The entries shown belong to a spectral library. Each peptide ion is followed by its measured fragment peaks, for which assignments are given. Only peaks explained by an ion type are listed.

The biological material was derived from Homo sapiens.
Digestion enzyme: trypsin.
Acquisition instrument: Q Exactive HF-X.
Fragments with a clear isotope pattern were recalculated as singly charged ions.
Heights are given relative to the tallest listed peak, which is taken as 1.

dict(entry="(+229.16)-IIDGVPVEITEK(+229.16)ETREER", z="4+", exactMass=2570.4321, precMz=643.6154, peak_mz=[112.0867, 169.1335, 175.1189, 197.1283, 229.1183, 230.1701, 286.1400, 304.1614, 315.2591, 326.1709, 343.2540, 456.3380, 571.3651, 628.3867, 690.3524, 699.4598, 727.4548, 1176.6530, 1286.2230, 1389.7179, 1406.7417, 1502.8070, 1519.8279, 1631.8466, 1648.8702, 1730.9139, 1747.9373, 1826.9745, 1827.9653, 1844.9904, 2001.0758, 2116.1113, 2397.3081], y=[0.03, 0.14, 0.24, 0.09, 0.03, 0.31, 0.04, 0.12, 0.08, 0.09, 0.14, 0.08, 0.19, 0.58, 0.13, 0.17, 0.34, 0.06, 0.16, 0.05, 0.08, 0.04, 0.16, 0.11, 0.23, 0.06, 0.13, 0.04, 0.11, 1.00, 0.03, 0.03, 0.03], annotation=["immonium R-17", "internal VP-28", "y(1)", "internal VP", "internal ID", "tag ion", "internal IDG", "y(2)", "a(1)", "internal PVE", "b(1)", "b(2)", "b(3)", "b(4)", "y(5)", "a(5)", "b(5)", "y(7)", "precursor^2+", "y(9)-17", "y(9)", "y(10)-17", "y(10)", "y(11)-17", "y(11)", "y(12)-17", "y(12)", "y(13)-18", "y(13)-17", "y(13)", "y(15)", "y(16)", "b(17)"])
Confidence: high

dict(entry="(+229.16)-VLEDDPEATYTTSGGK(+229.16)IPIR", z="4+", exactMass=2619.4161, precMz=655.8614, peak_mz=[136.0757, 175.1189, 230.1701, 329.2383, 385.2560, 442.3226, 571.3663, 607.3416, 686.3929, 801.4197, 1056.6729, 1157.7209, 1258.7683, 1421.8324, 1522.8792, 1593.9175], y=[0.39, 0.72, 0.53, 0.21, 0.12, 0.14, 0.14, 0.59, 0.29, 1.00, 0.15, 0.26, 0.54, 0.35, 0.35, 0.27], annotation=["immonium Y", "y(1)", "tag ion", "b(1)", "y(3)", "b(2)", "b(3)", "y(15)^3+", "b(4)", "b(5)", "y(8)", "y(9)", "y(10)", "y(11)", "y(12)", "y(13)"])
Confidence: high

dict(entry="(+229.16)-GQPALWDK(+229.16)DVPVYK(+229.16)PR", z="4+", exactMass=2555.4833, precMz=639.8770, peak_mz=[101.0709, 136.0757, 159.0917, 169.0970, 169.1336, 175.1190, 197.1286, 230.1702, 255.1452, 272.1717, 287.1915, 387.2549, 415.2501, 473.2917, 512.3032, 555.3455, 583.3403, 588.3190, 696.4243, 717.4500, 774.3979, 792.4935, 971.5903, 988.6143, 997.5297, 1087.6824, 1469.8154, 1559.9670, 1568.8857, 1674.9958, 1861.0789, 2142.2466, 2285.3274, 2556.4890], y=[0.06, 0.04, 0.10, 0.03, 0.03, 0.11, 0.03, 0.31, 0.03, 0.08, 0.06, 0.06, 0.28, 0.06, 0.05, 0.03, 0.18, 0.05, 0.12, 0.03, 0.06, 0.05, 0.03, 0.43, 0.08, 0.44, 0.43, 0.19, 0.06, 0.05, 0.10, 0.17, 0.05, 1.00], annotation=["immonium Q", "immonium Y", "immonium W", "internal PA", "internal VP-28", "y(1)", "internal VP", "tag ion", "y(2)-17", "y(2)", "b(1)", "a(2)", "b(2)", "internal DK(+229.16)", "b(3)", "a(4)", "b(4)", "internal DK(+229.16)D", "b(5)", "internal PVYK(+229.16)", "internal WDK(+229.16)D", "y(4)", "y(6)-17", "y(6)", "b(7)", "y(7)", "b(9)", "y(9)", "b(10)", "y(10)", "y(11)", "y(14)", "b(14)", "precursor"])
Confidence: high